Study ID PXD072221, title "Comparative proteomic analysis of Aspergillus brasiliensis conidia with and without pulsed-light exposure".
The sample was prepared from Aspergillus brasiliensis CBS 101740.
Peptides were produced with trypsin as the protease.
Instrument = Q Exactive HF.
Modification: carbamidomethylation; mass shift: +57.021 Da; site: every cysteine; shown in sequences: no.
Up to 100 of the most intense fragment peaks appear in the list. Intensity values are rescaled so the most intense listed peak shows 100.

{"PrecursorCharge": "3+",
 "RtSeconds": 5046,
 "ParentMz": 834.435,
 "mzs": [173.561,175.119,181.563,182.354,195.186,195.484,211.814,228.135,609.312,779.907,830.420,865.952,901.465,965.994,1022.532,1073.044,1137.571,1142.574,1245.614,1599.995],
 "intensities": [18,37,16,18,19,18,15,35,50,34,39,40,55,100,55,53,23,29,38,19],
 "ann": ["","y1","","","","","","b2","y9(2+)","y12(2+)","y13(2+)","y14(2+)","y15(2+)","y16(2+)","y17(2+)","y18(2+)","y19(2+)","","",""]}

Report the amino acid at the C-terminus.
It is arginine (R).

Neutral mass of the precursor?
Taking the proton mass 1.00728 off the m/z and then multiplying by 3 gives 2500.283 Da.

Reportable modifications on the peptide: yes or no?
Negative.

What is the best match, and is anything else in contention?
LNETLEAATLIDNAIRECWIR - 0.99

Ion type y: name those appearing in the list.
y1, y9, y12, y13, y14, y15, y16, y17, y18 and y19.

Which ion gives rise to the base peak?
You are looking at y16(2+) at m/z 965.994, which corresponds to the last 16 residues (EAATLIDNAIRECWIR), charge 2+.